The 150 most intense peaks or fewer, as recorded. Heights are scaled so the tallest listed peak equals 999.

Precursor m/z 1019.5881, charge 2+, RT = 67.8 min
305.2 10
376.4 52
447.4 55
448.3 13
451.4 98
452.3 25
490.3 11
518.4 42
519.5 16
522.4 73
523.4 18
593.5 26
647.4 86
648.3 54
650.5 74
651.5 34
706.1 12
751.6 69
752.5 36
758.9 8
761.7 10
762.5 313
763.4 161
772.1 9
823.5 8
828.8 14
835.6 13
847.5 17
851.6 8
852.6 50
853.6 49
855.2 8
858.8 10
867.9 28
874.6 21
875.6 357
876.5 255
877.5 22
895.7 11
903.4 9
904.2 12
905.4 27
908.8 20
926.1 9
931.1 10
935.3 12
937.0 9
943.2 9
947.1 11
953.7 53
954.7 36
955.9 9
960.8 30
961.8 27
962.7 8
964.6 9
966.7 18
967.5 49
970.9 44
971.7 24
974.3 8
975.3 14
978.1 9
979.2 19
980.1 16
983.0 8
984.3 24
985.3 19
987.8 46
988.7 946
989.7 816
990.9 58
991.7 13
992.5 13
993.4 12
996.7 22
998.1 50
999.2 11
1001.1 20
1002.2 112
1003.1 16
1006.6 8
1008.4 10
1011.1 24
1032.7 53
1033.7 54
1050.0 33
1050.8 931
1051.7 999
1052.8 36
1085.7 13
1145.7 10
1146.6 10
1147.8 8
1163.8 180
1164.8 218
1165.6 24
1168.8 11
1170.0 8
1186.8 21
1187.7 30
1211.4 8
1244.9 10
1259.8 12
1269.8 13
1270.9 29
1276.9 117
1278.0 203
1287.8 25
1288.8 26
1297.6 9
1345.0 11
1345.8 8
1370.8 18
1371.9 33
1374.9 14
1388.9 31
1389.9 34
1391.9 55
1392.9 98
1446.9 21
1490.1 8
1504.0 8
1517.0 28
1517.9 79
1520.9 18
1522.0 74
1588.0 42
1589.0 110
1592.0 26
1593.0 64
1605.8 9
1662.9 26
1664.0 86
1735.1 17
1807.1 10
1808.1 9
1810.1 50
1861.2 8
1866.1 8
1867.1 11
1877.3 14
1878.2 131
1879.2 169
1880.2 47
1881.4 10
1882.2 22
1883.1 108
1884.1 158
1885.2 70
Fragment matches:
451.4	y1 +K[TMTpro]
522.4	y2 +A
593.5	y3 +A
650.5	y4 +G
751.6	y5 +T
852.6	y6 +T
953.7	y7 +T
1050.8	y8 +P
1163.8	y9 +I
1276.9	y10 +I
1391.9	y11 +N[Deamidated]
1592.0	y13 +AE
1662.9	y14 +A
376.4	b1 +[TMTpro]-A
447.4	b2 +A
518.4	b3 +A
647.4	b4 +E
762.5	b5 +N[Deamidated]
875.6	b6 +I
988.7	b7 +I
1186.8	b9 +PT
1287.8	b10 +T
1388.9	b11 +T
1517.0	b13 +GA
1588.0	b14 +A
1032.7	y8-H2O
1033.7	y8-NH3
1270.9	b10-NH3
1371.9	b11-NH3
960.8	a7
448.3	b2 M+1
452.3	y1 M+1
519.5	b3 M+1
523.4	y2 M+1
651.5	y4 M+1
752.5	y5 M+1
763.4	b5 M+1
876.5	b6 M+1
954.7	y7 M+1
Proposed peptide: [TMTpro]-AAAEN[Deamidated]IIPTTTGAAK[TMTpro]
Reliability: 0.99
Modifications: a TMTpro tag on the N-terminus, deamidation on N5 and a TMTpro tag on K15
Formula: C77[13C]14H154N18[15N]4O29
Monoisotopic mass: 2037.1603 Da
Intensity explained: 47%
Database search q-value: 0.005
Neutral mass: 2037.162 Da

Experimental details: The sample was obtained from Streptomyces venezuelae. Conditions of this sample: strain: NRRL B-65442; material: mycelium from agar colonies; time: 5 days; mixed channels: wild type and mtrA deletion, each on MYM agar and R2YE agar; genome: NZ_CP018074.1. Protein digestion was performed with trypsin. Acquired on Orbitrap Eclipse with CID. Fragments were measured at unit resolution, so match them within 0.5 m/z.